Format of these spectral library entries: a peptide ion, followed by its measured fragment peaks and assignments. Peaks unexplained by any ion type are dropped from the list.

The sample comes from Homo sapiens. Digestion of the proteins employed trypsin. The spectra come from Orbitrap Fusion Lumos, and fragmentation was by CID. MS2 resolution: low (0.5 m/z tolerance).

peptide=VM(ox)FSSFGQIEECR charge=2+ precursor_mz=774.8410
#1 1302.6=100.0 "y(11)"
#2 834.5=74.2 "y(7)"
#3 1303.6=62.5 "y(11) iso1"
#4 981.5=47.0 "y(8)"
#5 1068.6=43.9 "y(9)"
#6 536.3=40.1 "y(4)"
#7 1155.5=38.4 "y(10)"
#8 835.4=30.7 "y(7) iso1"
#9 649.3=28.4 "y(5)"
#10 766.1=26.1 "p-18^2"
#11 1013.6=26.1 "b(9)"
#12 725.5=24.6 "y(12)^2"
#13 1069.5=22.9 "y(9) iso1"
#14 1156.6=22.4 "y(10) iso1"
#15 715.4=21.0 "b(6)"
#16 982.5=20.3 "y(8) iso1"
#17 407.2=15.8 "y(3)"
#18 900.4=13.9 "b(8)"
#19 394.3=12.3 "b(3)"
#20 1142.6=11.9 "b(10)"
#21 1014.5=11.4 "b(9) iso1"
#22 481.2=10.9 "b(4)"
#23 247.1=10.1 "b(2)"
#24 901.5=10.1 "b(8) iso1"
#25 697.4=9.7 "b(6)-18"
#26 537.3=9.5 "y(4) iso1"
#27 716.5=8.9 "b(6) iso1"
#28 759.4=8.6 "y(6)-18"
#29 278.2=8.2 "y(2)"
#30 550.3=7.3 "b(5)-18"
#31 650.3=7.2 "y(5) iso1"
#32 1143.6=6.6 "b(10) iso1"
#33 1271.7=6.6 "b(11)"
#34 568.4=5.9 "b(5)"
#35 1272.7=5.4 "b(11) iso1"
Reliability: 99%

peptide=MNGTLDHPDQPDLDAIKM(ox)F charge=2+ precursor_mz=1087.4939
#1 981.5=100.0 "b(9)"
#2 1405.8=49.6 "y(12)"
#3 1549.7=48.5 "b(14)"
#4 1733.8=47.5 "b(16)"
#5 1321.6=46.9 "b(12)"
#6 1109.5=46.5 "b(10)"
#7 1734.8=45.8 "b(16) iso1"
#8 769.4=43.2 "b(7)"
#9 982.5=42.0 "b(9) iso1"
#10 1078.8=41.5 "p-18^2"
#11 1065.6=41.5 "y(9)"
#12 1176.6=40.5 "y(10)-17"
#13 1406.7=40.4 "y(12) iso1"
#14 1550.7=37.5 "b(14) iso1"
#15 853.6=33.7 "y(7)"
#16 1066.6=33.5 "y(9) iso1"
#17 1542.7=28.4 "y(13)"
#18 1177.6=27.6 "y(10)-17 iso1"
#19 625.5=27.5 "y(5)"
#20 1110.5=26.4 "b(10) iso1"
#21 441.3=26.2 "y(3)"
#22 1543.7=24.2 "y(13) iso1"
#23 1193.6=21.6 "y(10)"
#24 867.6=21.4 "b(16)^2"
#25 1194.7=18.2 "y(10) iso1"
#26 770.4=16.9 "b(7) iso1"
Reliability: 99%

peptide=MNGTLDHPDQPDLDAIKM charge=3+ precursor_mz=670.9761
#1 883.7=100.0 "y(16)^2"
#2 940.8=71.2 "y(17)^2"
#3 517.3=44.0 "b(5)"
#4 804.7=31.8 "y(14)^2"
#5 748.0=22.7 "y(13)^2"
#6 867.6=19.2 "b(16)^2"
#7 931.8=18.9 "b(17)^2 or y(17)-18^2"
#8 902.5=18.0 "y(8)"
#9 855.2=17.8 "y(15)^2"
#10 621.9=15.9 "y(11)^2"
#11 690.6=15.7 "y(12)^2 or y(6)"
#12 665.3=13.1 "p-18^3"
#13 518.3=11.4 "b(5) iso1"
#14 555.6=10.2 "b(10)^2"
Reliability: 98%